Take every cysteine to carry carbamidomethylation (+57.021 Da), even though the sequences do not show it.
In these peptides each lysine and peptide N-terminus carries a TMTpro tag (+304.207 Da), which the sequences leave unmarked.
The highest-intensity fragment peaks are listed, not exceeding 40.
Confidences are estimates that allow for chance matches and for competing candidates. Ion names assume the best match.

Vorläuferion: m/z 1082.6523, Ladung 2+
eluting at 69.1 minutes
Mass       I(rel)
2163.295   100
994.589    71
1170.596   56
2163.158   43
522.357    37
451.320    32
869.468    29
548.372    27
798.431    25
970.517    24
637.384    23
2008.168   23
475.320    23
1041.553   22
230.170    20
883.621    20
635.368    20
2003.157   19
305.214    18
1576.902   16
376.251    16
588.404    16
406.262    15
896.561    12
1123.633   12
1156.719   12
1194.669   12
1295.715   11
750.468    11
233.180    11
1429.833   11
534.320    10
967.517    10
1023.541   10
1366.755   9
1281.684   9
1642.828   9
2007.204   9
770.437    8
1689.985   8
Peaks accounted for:
- intact tag, 305.214
- b1, 376.251
- y1, 451.320
- b2, 475.320
- b3, 588.404
- y2, 883.621
- y5, 1156.719
- b9, 1281.684
- y7, 1429.833
- y8, 1576.902
- y9, 1689.985
Possible peptides:
1. AVIFCLSADKK [very high]
Mods: only the fixed ones; Formula: C80[13C]21H169N17[15N]6O25S; Calculated monoisotopic mass: 2163.2907 Da; Precursor error: -0.3 ppm; Matched intensity: 21%; Neutral mass: 2163.290 Da; Order not fixed by the main ion series: C5-L6, S7-D9

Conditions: Sample species: Rattus norvegicus. Cleavage enzyme: trypsin. MS/MS acquired on Q Exactive HF.